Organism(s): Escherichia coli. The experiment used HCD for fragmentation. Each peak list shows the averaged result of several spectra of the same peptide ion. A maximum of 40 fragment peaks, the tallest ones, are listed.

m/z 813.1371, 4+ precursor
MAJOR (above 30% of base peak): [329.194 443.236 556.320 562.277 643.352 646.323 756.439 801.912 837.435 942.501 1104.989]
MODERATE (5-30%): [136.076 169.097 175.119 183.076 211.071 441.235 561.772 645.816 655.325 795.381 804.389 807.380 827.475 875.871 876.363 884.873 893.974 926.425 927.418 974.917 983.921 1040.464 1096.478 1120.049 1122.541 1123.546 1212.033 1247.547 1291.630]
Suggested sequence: RSHWSEQQQNNDNGSPTLEVDALSLNPGR (prob. 90%)
Molecular formula: C134H209N45O50 | Theoretical neutral mass: 3248.5195 Da | Share of listed intensity explained: 58% | Bond coverage: 12 of 28
Fragment ions: 643.352 y6 | 443.236 y4 | 556.320 y5 | 1104.989 b19^2 | 942.501 y9 | 329.194 y3 | 756.439 y7 | 884.873 b15^2 | 974.917 b17-H2O^2 | 983.921 b17^2 | 1040.464 b18^2 | 876.363 b15-NH3^2 | 827.475 y8 | 175.119 y1 | 1096.478 b19-NH3^2 | 1212.033 b21^2 | 1247.547 b22^2 | 875.871 b15-H2O^2 | 441.235 internal PTLE | 655.325 internal PTLEVD